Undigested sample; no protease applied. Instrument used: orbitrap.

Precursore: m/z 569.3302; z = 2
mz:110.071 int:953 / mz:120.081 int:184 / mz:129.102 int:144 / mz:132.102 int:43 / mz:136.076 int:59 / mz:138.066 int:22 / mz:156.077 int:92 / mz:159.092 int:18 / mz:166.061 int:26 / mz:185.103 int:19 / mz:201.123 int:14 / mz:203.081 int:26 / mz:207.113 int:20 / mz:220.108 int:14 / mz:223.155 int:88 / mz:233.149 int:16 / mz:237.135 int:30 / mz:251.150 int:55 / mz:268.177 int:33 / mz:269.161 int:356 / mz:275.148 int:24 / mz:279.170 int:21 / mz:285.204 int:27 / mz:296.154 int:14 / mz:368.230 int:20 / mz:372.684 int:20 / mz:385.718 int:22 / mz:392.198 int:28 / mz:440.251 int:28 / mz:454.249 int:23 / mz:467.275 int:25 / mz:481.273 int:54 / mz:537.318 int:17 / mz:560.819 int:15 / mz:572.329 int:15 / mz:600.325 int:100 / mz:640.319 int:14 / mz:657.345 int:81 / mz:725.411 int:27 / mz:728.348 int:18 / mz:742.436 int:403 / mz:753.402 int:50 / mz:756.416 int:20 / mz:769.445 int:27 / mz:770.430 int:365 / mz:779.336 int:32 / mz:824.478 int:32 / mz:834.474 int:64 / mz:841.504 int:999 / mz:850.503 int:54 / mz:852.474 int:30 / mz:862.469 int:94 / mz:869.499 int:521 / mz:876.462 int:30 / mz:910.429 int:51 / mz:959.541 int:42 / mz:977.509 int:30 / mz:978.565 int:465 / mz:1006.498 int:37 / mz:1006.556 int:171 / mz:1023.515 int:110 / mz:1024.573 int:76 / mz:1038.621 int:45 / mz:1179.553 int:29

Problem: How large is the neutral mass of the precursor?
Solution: Result 1136.646 Da; calc: (m/z − 1.00728) × 2.

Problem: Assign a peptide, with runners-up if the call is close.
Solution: KRWEGLVHI - 0.99

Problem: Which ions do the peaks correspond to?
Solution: immonium H 110.071, y1 132.102, immonium W 159.092, int(VH) 237.135, y2-H2O 251.150, b2-NH3 268.177, y2 269.161, b2 285.204, y3 368.230, b6^2+ 385.718, p-NH3^2+ 560.819, a4 572.329, b4 600.325, b5-NH3 640.319, b5 657.345, a6 742.436, b6-NH3 753.402, b6 770.430, a7 841.504, b7-NH3 852.474, b7 869.499, a8 978.565, b8 1006.556

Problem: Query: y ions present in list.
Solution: y1, y2 and y3.

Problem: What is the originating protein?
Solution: ATP-dependent RNA helicase DHX8 (DHX8, Q14562), residues 289 to 297.